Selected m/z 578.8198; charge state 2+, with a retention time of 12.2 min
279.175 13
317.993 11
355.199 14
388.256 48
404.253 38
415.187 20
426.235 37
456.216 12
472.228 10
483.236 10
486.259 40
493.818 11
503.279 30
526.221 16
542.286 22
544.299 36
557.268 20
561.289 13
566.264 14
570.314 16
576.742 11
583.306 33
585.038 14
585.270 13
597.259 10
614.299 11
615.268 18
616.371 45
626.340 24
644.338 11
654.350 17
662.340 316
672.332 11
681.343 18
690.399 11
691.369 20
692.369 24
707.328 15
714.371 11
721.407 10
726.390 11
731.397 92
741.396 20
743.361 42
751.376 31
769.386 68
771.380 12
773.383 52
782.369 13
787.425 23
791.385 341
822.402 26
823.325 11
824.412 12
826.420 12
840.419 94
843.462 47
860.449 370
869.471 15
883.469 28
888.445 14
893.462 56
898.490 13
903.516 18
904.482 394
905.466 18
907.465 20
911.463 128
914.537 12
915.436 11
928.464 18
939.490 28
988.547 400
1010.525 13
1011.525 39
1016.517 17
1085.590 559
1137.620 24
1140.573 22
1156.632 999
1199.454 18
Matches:
1) APKEDIDAAVK (prob. 99%)
Mods: none
Chemical formula: C50H85N13O18
Precursor error: +9.9 ppm
Share of listed intensity explained: 59%
Bond coverage: 10 of 10
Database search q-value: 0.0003
Protein match: Bifunctional glutamate/proline--tRNA ligase (Eprs1, Q8CGC7)
Residues: 772-782
Taxon: Mus musculus
Residues whose order the peaks leave open: none
Explained peaks: [(388.256, "y4"), (503.279, "y5 +D"), (616.371, "y6 +I"), (731.397, "y7 +D"), (860.449, "y8 +E"), (988.547, "y9 +K"), (1085.590, "y10 +P"), (426.235, "b4"), (654.350, "b6 +DI"), (769.386, "b7 +D"), (840.419, "b8 +A"), (911.463, "b9 +A"), (1010.525, "b10 +V"), (486.259, "y5-NH3"), (714.371, "y7-NH3"), (751.376, "b7-H2O"), (822.402, "b8-H2O"), (570.314, "p-NH3++"), (1156.632, "p"), (355.199, "internal PKE"), (415.187, "internal DIDA")]

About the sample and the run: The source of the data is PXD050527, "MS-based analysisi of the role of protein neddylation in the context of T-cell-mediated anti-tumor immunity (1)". Taxon: Mus musculus. The study asks how protein neddylation (NEDD8 conjugation, dependent on NAE1) shapes CD8+ T-cell anti-tumor function. Proteomes of activated NAE1-knockout CD8+ T cells and of CD8+ T cells treated with the neddylation inhibitor MLN4924 were compared with controls, and NEDD8 interactors were examined. Experimental condition: extract: SDS-PAGE lane, in-gel tryptic digest. The digestion used trypsin. The mass spectrometer used for acquisition was timsTOF Pro.